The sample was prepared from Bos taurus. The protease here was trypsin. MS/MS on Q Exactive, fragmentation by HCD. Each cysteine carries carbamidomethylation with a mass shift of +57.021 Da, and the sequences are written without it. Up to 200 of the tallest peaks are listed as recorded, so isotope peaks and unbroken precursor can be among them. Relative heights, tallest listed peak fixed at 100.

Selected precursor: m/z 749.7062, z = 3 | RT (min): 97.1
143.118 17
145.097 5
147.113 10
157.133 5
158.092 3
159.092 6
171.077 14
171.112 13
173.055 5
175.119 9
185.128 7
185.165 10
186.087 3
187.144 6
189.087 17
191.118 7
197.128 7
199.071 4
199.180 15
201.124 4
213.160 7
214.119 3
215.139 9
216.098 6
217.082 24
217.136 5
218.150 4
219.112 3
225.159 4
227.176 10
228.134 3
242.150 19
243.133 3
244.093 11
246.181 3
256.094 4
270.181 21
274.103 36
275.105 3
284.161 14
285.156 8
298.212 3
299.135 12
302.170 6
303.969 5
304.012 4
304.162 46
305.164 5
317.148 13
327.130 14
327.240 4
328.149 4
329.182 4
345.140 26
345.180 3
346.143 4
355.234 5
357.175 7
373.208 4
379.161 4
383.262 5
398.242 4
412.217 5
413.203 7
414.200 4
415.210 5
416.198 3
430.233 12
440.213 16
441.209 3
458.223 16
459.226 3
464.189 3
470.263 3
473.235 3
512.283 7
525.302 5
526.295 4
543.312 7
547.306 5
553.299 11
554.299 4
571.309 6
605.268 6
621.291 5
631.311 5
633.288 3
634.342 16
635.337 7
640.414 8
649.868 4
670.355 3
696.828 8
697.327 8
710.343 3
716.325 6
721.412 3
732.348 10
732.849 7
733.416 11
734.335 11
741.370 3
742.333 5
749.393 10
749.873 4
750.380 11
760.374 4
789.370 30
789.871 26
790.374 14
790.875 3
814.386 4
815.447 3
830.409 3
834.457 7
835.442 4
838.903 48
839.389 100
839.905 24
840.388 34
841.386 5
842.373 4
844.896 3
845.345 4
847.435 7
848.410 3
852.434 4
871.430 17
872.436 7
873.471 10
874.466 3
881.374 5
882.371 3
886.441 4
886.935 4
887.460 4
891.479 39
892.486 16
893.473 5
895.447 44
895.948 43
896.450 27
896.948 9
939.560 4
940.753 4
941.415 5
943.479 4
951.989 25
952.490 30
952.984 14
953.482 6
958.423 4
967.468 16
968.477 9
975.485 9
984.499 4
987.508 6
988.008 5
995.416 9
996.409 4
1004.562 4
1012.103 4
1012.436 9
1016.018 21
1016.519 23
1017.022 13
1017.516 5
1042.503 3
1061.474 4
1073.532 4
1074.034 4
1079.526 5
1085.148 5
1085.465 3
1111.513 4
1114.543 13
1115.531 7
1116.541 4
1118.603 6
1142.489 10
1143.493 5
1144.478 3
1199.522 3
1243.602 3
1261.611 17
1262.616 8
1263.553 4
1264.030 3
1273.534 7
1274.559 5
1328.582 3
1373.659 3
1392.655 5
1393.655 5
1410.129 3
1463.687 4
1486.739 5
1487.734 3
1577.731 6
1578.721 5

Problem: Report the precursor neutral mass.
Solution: 2246.097 Da, found by subtracting 1.00728 from the m/z and multiplying the difference by 3.

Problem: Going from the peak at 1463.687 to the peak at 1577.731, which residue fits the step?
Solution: Gap: 114.044 | Match: asparagine (N) | Residue mass: 114.043

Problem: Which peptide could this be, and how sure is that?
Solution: TDGALLVNAMFFKPHWDER (confidence 0.99)

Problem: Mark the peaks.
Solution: int AL-CO at 157.133 | y1-NH3 at 158.092 | imm(W) at 159.092 | int DG at 173.055 | y1 at 175.119 | int AL at 185.128 | int LV-CO at 185.165 | int NA at 186.087 | a2 at 189.087 | b2-H2O at 199.071 | int LL-CO at 199.180 | int LV at 213.160 | int VN at 214.119 | b2 at 217.082 | int LL at 227.176 | int GAL at 242.150 | int DGA at 244.093 | b3-H2O at 256.094 | b3 at 274.103 | b3 M+1 at 275.105 | int VNA at 285.156 | int ALL at 298.212 | y2 at 304.162 | y2 M+1 at 305.164 | a4 at 317.148 | b4-H2O at 327.130 | b4 at 345.140 | b4 M+1 at 346.143 | int GALL at 355.234 | int DGAL at 357.175 | int LVNA at 398.242 | int VNAM at 416.198 | b5-H2O at 440.213 | b5 at 458.223 | b5 M+1 at 459.226 | a6 at 543.312 | b6-H2O at 553.299 | b6-H2O M+1 at 554.299 | b6 at 571.309 | y4 at 605.268 | y9++ at 631.311 | y10++ at 696.828 | y10++ M+1 at 697.327 | y11++ at 732.348 | y11++ M+1 at 732.849 | y5 at 742.333 | y12++ at 789.370 | y12++ M+1 at 789.871 | y12++ M+2 at 790.374 | y12++ M+3 at 790.875 | y13++ at 838.903 | y14-H2O++ at 886.441 | y14++ at 895.447 | y14++ M+1 at 895.948 | y14++ M+2 at 896.450 | y14++ M+3 at 896.948 | y15-NH3++ at 943.479 | y15++ at 951.989 | y15++ M+1 at 952.490 | y15++ M+2 at 952.984 | y15++ M+3 at 953.482 | y7 at 967.468 | y7 M+1 at 968.477 | y16++ at 987.508 | y16++ M+1 at 988.008 | y17++ at 1016.018 | y17++ M+1 at 1016.519 | y17++ M+2 at 1017.022 | y17++ M+3 at 1017.516 | y18++ at 1073.532 | y18++ M+1 at 1074.034 | y8 at 1114.543 | y9-H2O at 1243.602 | y9 at 1261.611 | y9 M+1 at 1262.616 | y10 at 1392.655 | y10 M+1 at 1393.655 | y11 at 1463.687 | y12 at 1577.731 | y12 M+1 at 1578.721
Apparently also in the isolation window: KM(ox)EDLTLQMFNMEDDMLK, 3+, precursor 750.01. Ions: y1 at 147.113 | y5 at 621.291 | b5 at 633.288 | b6 at 734.335 | y7 at 881.374 | b8 at 975.485 | y8 at 995.416 | y9 at 1142.489 | y10 at 1273.534